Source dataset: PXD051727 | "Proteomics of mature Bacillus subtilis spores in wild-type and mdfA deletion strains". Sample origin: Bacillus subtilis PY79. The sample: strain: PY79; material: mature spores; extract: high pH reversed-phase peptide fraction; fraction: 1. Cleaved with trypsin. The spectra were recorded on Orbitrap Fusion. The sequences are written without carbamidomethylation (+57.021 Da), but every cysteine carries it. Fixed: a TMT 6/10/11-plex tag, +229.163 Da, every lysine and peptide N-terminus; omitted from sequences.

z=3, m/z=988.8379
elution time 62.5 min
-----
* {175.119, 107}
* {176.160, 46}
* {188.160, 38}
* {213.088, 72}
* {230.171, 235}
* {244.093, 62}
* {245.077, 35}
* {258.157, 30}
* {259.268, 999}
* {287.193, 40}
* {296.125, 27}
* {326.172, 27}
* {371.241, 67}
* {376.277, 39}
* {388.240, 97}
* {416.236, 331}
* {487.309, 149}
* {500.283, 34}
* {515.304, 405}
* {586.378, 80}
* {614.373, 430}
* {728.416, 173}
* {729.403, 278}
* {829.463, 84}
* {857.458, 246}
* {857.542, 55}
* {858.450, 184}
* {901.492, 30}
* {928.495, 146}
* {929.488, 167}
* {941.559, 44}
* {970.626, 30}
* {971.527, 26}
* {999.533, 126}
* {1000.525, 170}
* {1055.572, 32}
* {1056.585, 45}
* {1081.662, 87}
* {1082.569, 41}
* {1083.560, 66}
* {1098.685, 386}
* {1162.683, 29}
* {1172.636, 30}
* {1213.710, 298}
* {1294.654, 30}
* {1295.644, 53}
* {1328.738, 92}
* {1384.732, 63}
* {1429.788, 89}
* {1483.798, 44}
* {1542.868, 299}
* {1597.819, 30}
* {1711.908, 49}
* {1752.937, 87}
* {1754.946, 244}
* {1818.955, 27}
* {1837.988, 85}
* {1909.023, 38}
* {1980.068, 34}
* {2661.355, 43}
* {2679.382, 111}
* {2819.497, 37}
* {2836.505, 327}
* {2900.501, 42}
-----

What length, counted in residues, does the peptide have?
It contains 22 residues.

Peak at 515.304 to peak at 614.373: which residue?
The two peaks differ by 99.069; this matches valine (V), residue mass 99.068.

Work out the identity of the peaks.
175.119: y1 +R
1162.683: y7
1818.955: y13
287.193: b1 +G
416.236: b2 +E
515.304: b3 +V
614.373: b4 +V
728.416: b5 +N
857.458: b6 +E
928.495: b7 +A
999.533: b8 +A
258.157: y2-CH4SO
371.241: y3-CH4SO
500.283: y4-CH4SO
857.542: y5-CH4SO
970.626: y6-CH4SO
1098.685: y7-CH4SO
1213.710: y8-CH4SO
1328.738: y9-CH4SO
1429.788: y10-CH4SO
1542.868: y11-CH4SO
1754.946: y13-CH4SO
1082.569: b9-CH4SO
1294.654: b11-CH4SO
388.240: a2
487.309: a3
586.378: a4
829.463: a6
326.172: int. PDL
230.171: cleaved tag

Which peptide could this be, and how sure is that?
GEVVNEAAM[Oxidation]PDLTDDQLKELM[Oxidation]R
ID confidence: very high

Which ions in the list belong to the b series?
b1, b2, b3, b4, b5, b6, b7 and b8.

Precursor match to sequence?
-2.3 ppm, based on a calculated m/z of 988.8401.

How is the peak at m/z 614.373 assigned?
m/z 614.373 is assigned as b4, that is, the first 4 residues (GEVV), charge 1+.

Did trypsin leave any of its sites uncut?
The chain stayed uncut after K18, which makes 1.